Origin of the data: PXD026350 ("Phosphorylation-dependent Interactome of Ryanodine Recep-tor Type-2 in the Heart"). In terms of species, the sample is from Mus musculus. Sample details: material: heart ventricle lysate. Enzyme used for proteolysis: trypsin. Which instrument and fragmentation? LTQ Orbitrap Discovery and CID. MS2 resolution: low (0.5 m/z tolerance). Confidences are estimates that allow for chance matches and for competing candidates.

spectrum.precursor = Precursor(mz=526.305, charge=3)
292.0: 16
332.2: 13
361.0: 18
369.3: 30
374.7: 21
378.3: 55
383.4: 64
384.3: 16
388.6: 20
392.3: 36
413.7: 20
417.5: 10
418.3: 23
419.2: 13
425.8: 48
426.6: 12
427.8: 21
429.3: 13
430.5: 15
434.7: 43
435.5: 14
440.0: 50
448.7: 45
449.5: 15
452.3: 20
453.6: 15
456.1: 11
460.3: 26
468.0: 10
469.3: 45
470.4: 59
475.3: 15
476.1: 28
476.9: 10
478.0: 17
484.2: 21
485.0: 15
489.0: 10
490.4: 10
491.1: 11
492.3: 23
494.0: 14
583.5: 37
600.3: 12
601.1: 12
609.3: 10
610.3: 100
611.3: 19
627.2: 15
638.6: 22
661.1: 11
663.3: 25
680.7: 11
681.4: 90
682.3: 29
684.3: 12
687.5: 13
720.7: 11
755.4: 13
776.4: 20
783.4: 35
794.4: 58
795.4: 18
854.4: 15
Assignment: IRAKNTVIATGGYGR
Probability: 99%
Modified residues: none
Backbone bonds with an ion: 6 of 14
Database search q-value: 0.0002
Source protein: Succinate dehydrogenase [ubiquinone] flavoprotein subunit, mitochondrial (Sdha, Q8K2B3)
Residues: 247-261
Neutral mass: 1575.893 Da
Residues whose order the peaks leave open: I1-K4, N5-T6, T10-G11, G12-R15
Fragment ions: b7-H2O++ at 383.4, b7++ at 392.3, b8-H2O++ at 440.0, b8++ at 448.7, y4 at 452.3, b4 at 469.3, b9++ at 484.2, y5-NH3 at 492.3, y6 at 610.3, y6 isotope at 611.3, y7 at 681.4, y7 isotope at 682.3, b6 at 684.3, b7 at 783.4, y8 at 794.4, y8 isotope at 795.4